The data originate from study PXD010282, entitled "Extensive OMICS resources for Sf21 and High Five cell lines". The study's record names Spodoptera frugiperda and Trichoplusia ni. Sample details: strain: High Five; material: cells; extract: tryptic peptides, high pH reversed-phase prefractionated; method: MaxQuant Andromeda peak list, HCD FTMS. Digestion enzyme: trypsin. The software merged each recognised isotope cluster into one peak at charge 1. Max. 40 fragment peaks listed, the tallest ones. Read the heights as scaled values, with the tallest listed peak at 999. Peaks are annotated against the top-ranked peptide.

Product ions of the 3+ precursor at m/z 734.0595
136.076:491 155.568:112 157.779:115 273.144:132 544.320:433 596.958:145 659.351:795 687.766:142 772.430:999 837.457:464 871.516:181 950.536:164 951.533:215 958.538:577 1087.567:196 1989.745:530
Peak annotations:
- 544.320: y5+
- 659.351: y6+ +D
- 772.430: y7+ +I
- 871.516: y8+ +V
- 958.538: y9+ +S
- 1087.567: y10+ +E
- 837.457: b8+
- 950.536: b9+ +L
- 136.076: imm Y
Peptide call: NGEQLPVVLYESVIDVVNGR - very likely
Error: +1.4 ppm; Share of listed intensity explained: 76%; Backbone bonds with an ion: 8 of 19; Organism: Trichoplusia ni